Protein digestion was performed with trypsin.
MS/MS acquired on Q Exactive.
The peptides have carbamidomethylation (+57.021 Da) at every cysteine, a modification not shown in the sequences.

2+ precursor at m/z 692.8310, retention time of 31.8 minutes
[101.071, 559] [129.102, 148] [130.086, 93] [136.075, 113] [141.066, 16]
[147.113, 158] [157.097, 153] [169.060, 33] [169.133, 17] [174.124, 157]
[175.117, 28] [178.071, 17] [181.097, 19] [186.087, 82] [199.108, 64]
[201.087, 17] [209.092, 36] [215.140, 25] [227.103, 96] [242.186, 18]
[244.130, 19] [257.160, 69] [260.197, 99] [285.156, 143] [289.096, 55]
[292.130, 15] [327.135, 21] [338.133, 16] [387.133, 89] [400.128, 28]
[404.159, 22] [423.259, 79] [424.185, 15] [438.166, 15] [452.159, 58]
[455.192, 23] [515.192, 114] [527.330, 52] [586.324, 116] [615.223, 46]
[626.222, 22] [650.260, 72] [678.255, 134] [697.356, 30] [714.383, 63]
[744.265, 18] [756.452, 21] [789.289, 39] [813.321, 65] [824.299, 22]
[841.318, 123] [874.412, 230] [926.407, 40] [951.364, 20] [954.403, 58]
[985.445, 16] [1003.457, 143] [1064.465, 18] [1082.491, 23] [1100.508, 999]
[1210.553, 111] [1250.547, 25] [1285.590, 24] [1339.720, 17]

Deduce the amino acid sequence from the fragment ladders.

Precursor m/z = 692.8310, charge = 2+, neutral mass = 1383.647 Da.

We read the y series from the C-terminus, starting from water plus a proton (19.018):
y1 147.113: +128.095 = K
y2 260.197: +113.084 = L/I
y3 423.259: +163.062 = Y
y4 586.324: +163.065 = Y
y5 714.383: +128.059 = Q
y6 874.412: +160.029 = C(+57.02)
y7 1003.457: +129.045 = E
y8 1100.508: +97.051 = P
y10 1285.590: +185.082 = a gap (could be A + N, or G + Q, in either order)
From: last y ion; to: whole peptide (MH+); difference: 99.06 = V

b fragments, read from the N-terminus, starting with one proton (1.007):
b ion 157.097: +156.090 = a gap (could be R, or G + V, in either order)
b ion 285.156: +128.059 = Q

From b 157.097, y 1285.590 and the neutral mass: 57.02 = G

Result: VGQPECQYYLK, 1383.649 Da (calculated). The mass differences alone cannot distinguish L from I.

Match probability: 0.99
Assigned peaks:
- imm. Q, 101.071
- a2, 129.102
- y1-NH3, 130.086
- imm. Y, 136.075
- y1, 147.113
- b2, 157.097
- GQ internal, 186.087
- PE-CO internal, 199.108
- PE-H2O internal, 209.092
- PE internal, 227.103
- y2-H2O, 242.186
- a3, 257.160
- y2, 260.197
- b3, 285.156
- CQ internal, 289.096
- QY internal, 292.130
- YY internal, 327.135
- PEC internal, 387.133
- y3, 423.259
- CQY internal, 452.159
- QYY internal, 455.192
- QPEC internal, 515.192
- y4, 586.324
- CQYY internal, 615.223
- PECQY internal, 678.255
- y5-NH3, 697.356
- y5, 714.383
- PECQYY internal, 841.318
- y6, 874.412
- y7-H2O, 985.445
- y7, 1003.457
- y8-H2O, 1082.491
- y8, 1100.508
- y9-H2O, 1210.553
- y10, 1285.590